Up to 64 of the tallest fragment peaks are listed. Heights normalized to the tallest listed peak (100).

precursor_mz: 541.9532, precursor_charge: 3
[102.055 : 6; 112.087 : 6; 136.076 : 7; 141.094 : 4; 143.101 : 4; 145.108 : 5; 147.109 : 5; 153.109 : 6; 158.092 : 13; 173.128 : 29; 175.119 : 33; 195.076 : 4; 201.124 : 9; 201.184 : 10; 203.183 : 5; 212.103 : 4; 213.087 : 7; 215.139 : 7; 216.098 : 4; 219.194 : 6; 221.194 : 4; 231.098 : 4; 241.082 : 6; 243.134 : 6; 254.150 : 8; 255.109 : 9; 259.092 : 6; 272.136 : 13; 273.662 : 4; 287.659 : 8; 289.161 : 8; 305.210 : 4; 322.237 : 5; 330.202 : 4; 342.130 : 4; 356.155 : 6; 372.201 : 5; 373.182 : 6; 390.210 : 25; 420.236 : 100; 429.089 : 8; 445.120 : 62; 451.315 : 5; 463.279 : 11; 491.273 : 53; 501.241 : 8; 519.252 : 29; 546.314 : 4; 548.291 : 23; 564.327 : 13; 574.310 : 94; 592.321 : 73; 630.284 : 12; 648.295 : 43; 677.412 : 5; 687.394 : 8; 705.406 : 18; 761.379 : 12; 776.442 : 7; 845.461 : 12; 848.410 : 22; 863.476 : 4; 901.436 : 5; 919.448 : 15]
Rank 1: (itraq8)-DATIASLEETNR
Probability correct: 99%
PTMs: an iTRAQ 8-plex tag on the N-terminus; Matched intensity: 78%; Bond coverage: 11 of 11; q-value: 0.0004; Observed mass: 1622.838 Da; Order not shown by the fragments: none
Fragment ions:
- 102.055: Imm-E
- 112.087: Imm-R-NH3
- 158.092: y1-NH3
- 173.128: internal SL-CO
- 175.119: y1
- 201.124: internal SL
- 213.087: internal ET-H2O
- 215.139: internal TI
- 216.098: internal TN
- 231.098: internal ET
- 241.082: internal EE-H2O
- 243.134: internal LE
- 259.092: internal EE
- 272.136: y2-NH3
- 289.161: y2
- 305.210: whole tag
- 372.201: y3-H2O
- 373.182: y3-NH3
- 390.210: y3
- 420.236: b1
- 463.279: a2
- 491.273: b2
- 501.241: y4-H2O
- 519.252: y4
- 564.327: a3
- 574.310: b3-H2O
- 592.321: b3
- 630.284: y5-H2O
- 648.295: y5
- 677.412: a4
- 687.394: b4-H2O
- 705.406: b4
- 761.379: y6
- 776.442: b5
- 845.461: b6-H2O
- 848.410: y7
- 863.476: b6
- 901.436: y8-H2O
- 919.448: y8

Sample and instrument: Sample from Rattus rattus. Recorded for this sample: material: INS-1E insulinoma cells; strain: INS-1E. Proteins were proteolysed with trypsin. Mass spectrometer LTQ Orbitrap Velos, fragmentation HCD.